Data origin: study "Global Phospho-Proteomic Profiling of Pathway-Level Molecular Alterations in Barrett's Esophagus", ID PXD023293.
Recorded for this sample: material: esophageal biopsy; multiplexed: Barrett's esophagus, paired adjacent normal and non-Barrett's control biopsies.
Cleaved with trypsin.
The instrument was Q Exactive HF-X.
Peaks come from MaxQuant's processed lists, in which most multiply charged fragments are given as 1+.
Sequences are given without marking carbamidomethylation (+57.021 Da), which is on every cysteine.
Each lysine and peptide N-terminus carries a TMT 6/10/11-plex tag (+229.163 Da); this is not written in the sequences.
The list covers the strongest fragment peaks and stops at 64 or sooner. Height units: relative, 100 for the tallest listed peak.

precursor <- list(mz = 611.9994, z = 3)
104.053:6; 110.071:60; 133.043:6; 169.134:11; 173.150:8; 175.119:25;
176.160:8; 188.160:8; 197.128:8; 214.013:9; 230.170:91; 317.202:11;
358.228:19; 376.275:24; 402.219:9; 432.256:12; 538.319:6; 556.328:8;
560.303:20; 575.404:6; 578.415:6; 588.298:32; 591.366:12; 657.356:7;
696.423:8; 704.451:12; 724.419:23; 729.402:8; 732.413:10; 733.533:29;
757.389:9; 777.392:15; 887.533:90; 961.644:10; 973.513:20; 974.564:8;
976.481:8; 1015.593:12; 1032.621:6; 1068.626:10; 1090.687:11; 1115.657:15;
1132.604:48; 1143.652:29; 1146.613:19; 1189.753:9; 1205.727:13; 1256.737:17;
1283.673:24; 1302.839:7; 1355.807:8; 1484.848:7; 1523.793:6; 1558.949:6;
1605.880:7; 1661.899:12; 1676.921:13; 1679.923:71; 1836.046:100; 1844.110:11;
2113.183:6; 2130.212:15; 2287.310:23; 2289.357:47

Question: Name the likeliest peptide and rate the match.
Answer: QPTPAHPVMVDLSGR
Match probability: 0.99
Alternative assignments: none in contention

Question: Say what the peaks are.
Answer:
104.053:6 imm(M); 110.071:60 imm(H); 133.043:6 ?; 169.134:11 ?; 173.150:8 ?; 175.119:25 y1;
176.160:8 ?; 188.160:8 ?; 197.128:8 ?; 214.013:9 ?; 230.170:91 whole tag; 317.202:11 ?;
358.228:19 b1; 376.275:24 ?; 402.219:9 ?; 432.256:12 y4; 538.319:6 b3-18; 556.328:8 b3;
560.303:20 ?; 575.404:6 ?; 578.415:6 ?; 588.298:32 ?; 591.366:12 ?; 657.356:7 ?;
696.423:8 a5; 704.451:12 ?; 724.419:23 b5; 729.402:8 ?; 732.413:10 ?; 733.533:29 ?;
757.389:9 ?; 777.392:15 y7; 887.533:90 ?; 961.644:10 ?; 973.513:20 y9; 974.564:8 ?;
976.481:8 ?; 1015.593:12 ?; 1032.621:6 ?; 1068.626:10 ?; 1090.687:11 ?; 1115.657:15 ?;
1132.604:48 ?; 1143.652:29 ?; 1146.613:19 ?; 1189.753:9 ?; 1205.727:13 ?; 1256.737:17 ?;
1283.673:24 ?; 1302.839:7 ?; 1355.807:8 ?; 1484.848:7 ?; 1523.793:6 ?; 1558.949:6 ?;
1605.880:7 ?; 1661.899:12 ?; 1676.921:13 ?; 1679.923:71 ?; 1836.046:100 ?; 1844.110:11 ?;
2113.183:6 ?; 2130.212:15 ?; 2287.310:23 ?; 2289.357:47 ?

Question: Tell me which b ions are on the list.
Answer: b1, b3 and b5.

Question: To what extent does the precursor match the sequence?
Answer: The theoretical value, m/z 611.9996, yields a relative error of -0.3 ppm.

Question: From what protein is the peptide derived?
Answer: Laminin subunit alpha-3 (LAMA3, Q16787), residues 926 to 940.